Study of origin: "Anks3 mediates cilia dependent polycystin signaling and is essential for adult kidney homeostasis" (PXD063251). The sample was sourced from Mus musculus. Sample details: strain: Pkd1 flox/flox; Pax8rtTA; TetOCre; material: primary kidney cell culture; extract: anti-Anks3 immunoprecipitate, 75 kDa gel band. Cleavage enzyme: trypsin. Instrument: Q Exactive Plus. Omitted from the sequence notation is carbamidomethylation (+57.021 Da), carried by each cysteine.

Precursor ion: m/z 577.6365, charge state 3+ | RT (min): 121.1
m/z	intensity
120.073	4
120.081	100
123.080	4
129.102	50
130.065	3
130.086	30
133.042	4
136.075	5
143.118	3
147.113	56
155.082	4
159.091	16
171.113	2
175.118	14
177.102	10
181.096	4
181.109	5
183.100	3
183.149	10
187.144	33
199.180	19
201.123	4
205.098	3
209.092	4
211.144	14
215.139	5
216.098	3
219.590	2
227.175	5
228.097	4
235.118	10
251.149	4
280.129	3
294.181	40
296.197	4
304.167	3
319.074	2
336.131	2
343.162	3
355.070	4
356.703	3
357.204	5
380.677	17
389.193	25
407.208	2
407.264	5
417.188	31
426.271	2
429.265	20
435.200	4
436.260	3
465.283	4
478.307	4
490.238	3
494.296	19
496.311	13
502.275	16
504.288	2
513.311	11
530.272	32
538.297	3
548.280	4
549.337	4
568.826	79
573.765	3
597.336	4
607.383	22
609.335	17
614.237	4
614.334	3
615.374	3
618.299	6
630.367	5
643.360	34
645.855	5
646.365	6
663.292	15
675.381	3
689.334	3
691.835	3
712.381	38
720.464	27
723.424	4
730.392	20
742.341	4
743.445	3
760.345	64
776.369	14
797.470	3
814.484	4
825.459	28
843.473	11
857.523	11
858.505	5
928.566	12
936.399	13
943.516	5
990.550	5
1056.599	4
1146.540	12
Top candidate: LLGSTIPLCSAQWER 90%
Formula: C76H123N21O23S
Bonds covered: 9 of 14
Fragment assignments:
175.12	y1
304.17	y2
490.24	y3
618.30	y4
689.33	y5
776.37	y6
936.40	y7
1146.54	y9
573.77	y9++
227.18	b2
199.18	a2
133.04	imm(C(cam))
159.09	imm(W)